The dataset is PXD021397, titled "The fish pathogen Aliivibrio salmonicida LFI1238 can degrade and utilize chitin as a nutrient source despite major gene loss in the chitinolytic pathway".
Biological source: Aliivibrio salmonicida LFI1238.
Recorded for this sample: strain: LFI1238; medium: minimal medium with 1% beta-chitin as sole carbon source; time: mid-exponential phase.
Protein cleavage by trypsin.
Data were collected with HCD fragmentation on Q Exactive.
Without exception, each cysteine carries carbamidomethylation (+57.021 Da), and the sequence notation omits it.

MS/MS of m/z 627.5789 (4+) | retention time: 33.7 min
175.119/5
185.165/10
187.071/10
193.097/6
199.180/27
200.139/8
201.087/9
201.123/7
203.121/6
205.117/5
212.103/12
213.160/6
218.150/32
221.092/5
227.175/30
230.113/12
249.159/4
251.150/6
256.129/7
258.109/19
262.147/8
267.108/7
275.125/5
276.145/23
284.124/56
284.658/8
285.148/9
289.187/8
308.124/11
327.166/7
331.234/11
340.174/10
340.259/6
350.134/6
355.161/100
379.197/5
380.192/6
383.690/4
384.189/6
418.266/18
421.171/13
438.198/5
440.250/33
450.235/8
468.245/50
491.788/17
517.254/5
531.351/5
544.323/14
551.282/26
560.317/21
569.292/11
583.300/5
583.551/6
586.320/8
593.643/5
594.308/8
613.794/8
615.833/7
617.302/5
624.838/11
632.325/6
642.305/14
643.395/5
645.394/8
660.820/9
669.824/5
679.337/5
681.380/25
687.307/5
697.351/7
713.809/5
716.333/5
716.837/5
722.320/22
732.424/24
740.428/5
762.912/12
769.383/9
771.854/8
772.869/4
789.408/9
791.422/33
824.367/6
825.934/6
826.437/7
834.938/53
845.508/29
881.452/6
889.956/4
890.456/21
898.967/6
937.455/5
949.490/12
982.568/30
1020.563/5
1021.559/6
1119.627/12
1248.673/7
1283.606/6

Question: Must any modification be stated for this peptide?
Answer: No modifications to list.

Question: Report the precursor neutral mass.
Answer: The m/z less the proton mass (1.00728), all multiplied by 4, is 2506.286 Da.

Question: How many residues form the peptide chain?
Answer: Residue count: 24.

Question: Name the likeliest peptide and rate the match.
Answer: AAPGEALTQSGYIEHHLSNLSLAK, firm

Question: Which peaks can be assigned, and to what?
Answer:
- 200.139: y2-H2O
- 201.123: y2-NH3
- 218.150: y2
- 258.109: internal GEA
- 284.124: internal PGE
- 308.124: internal SGY
- 331.234: y3
- 355.161: internal APGE
- 380.192: internal IEH
- 418.266: y4
- 468.245: internal PGEAL
- 491.788: y9²⁺
- 517.254: internal IEHH
- 531.351: y5
- 560.317: y10²⁺
- 569.292: internal PGEALT
- 615.833: y11-H2O²⁺
- 624.838: y11²⁺
- 645.394: y6
- 681.380: y12²⁺
- 697.351: b20³⁺
- 732.424: y7
- 762.912: y13²⁺
- 791.422: y14²⁺
- 825.934: y15-H2O²⁺
- 826.437: y15-H2O²⁺ iso1
- 834.938: y15²⁺
- 845.508: y8
- 889.956: y16-H2O²⁺
- 890.456: y16-NH3²⁺
- 898.967: y16²⁺
- 949.490: y17²⁺
- 982.568: y9
- 1119.627: y10
- 1248.673: y11
Probable second peptide in the scan: LLIVCGPCSIHDIDAAK (3+), giving b2 227.175, y3 289.187, b3 340.259, y6 632.325, y7 769.383, y12 1283.606